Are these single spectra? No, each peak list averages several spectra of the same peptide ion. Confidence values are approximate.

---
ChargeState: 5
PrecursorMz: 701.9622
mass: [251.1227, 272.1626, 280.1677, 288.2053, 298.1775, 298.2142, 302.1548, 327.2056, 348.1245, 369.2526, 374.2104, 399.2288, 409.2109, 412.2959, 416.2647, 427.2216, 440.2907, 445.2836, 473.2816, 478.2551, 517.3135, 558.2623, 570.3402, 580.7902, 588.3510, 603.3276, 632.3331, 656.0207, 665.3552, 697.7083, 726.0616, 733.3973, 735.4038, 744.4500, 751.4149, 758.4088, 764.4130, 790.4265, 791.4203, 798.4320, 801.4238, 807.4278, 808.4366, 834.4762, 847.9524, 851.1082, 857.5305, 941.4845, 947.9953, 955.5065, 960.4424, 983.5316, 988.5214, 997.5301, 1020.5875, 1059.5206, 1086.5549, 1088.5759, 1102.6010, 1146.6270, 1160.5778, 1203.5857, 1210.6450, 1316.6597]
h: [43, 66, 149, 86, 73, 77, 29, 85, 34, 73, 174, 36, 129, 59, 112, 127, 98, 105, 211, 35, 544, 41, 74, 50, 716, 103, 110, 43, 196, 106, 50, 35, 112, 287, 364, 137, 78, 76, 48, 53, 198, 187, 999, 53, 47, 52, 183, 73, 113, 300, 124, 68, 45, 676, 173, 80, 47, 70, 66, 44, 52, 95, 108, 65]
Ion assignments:
y2 +LR: 288.2053
y3 +Q: 416.2647
y4 +T: 517.3135
y5 +A: 588.3510
y6 +Y: 751.4149
y7 +G: 808.4366
y8 +F: 955.5065
y8 2+: 478.2551
y9 +M: 1086.5549
b3 +GML: 302.1548
b10: 1059.5206
b11 +T: 1160.5778
b11 2+: 580.7902
b13 +GV: 1316.6597
b16 2+ +KIH: 847.9524
b18 2+ +AE: 947.9953
b18 3+: 632.3331
b19 2+ +V: 997.5301
b19 3+: 665.3552
b20 3+ +P: 697.7083
b21 2+ +L: 1102.6010
b21 3+: 735.4038
b22 3+ +S: 764.4130
b23 2+ +E: 1210.6450
b23 3+: 807.4278
b24 3+ +M: 851.1082
y5-H2O: 570.3402
y7-H2O: 790.4265
b19-H2O 2+: 988.5214
internal PLS-H2O: 280.1677
internal PLS: 298.1775
internal SEM: 348.1245
internal PLSE: 427.2216
internal PLSEM: 558.2623
y7-H2O 13C: 791.4203
Proposed sequence: GMLKGQESEVTGVKIHAEVPLSEMFGYATQLR 99%
Molecular formula: C154H249N41O48S2 | Share of listed intensity explained: 67% | Bonds covered: 18 of 31 | Stretches of unproven order: G1-L3, K4-V10, G12-V13, K14-H16, A17-E18, L31-R32

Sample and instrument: The sample derives from Escherichia coli. Fragmentation was carried out by HCD.